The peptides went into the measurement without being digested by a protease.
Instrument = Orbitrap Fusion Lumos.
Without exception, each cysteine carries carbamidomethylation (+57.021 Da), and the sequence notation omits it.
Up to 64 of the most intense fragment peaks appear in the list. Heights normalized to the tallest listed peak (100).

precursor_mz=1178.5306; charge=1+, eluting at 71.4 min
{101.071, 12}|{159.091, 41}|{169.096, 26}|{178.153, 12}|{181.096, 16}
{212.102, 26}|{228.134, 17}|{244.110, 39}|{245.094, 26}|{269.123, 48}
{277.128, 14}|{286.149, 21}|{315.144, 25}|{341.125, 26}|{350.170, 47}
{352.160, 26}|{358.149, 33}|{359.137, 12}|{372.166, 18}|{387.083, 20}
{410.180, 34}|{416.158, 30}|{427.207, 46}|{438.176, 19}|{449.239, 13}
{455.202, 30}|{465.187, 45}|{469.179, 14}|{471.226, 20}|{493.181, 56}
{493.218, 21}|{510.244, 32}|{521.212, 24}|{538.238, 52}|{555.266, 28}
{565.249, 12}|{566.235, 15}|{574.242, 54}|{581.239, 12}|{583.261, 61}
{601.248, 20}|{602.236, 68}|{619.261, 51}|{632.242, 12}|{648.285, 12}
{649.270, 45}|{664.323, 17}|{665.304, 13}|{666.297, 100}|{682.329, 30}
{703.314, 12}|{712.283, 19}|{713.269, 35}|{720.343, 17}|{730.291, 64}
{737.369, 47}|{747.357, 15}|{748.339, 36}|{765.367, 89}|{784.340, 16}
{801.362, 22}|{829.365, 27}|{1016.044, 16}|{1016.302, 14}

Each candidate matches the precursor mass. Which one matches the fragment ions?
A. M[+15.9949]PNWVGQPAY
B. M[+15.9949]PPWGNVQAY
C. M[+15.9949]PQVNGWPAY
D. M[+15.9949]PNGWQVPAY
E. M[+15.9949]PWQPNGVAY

D - M[+15.9949]PNGWQVPAY. The b and y ions that match come to 4 for A, 1 for B, 3 for C, 8 for D and 1 for E.

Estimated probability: 0.98
What each peak is: 101.071 is imm Q, 159.091 is imm W, 181.096 is b2-CH4SO, 245.094 is b2, 350.170 is y3, 352.160 is b4-CH4SO, 359.137 is b3, 416.158 is b4, 449.239 is y4, 538.238 is b5-CH4SO, 574.242 is a5, 602.236 is b5, 666.297 is b6-CH4SO, 712.283 is b6-H2O, 713.269 is b6-NH3, 730.291 is b6, 765.367 is b7-CH4SO, 801.362 is a7, 829.365 is b7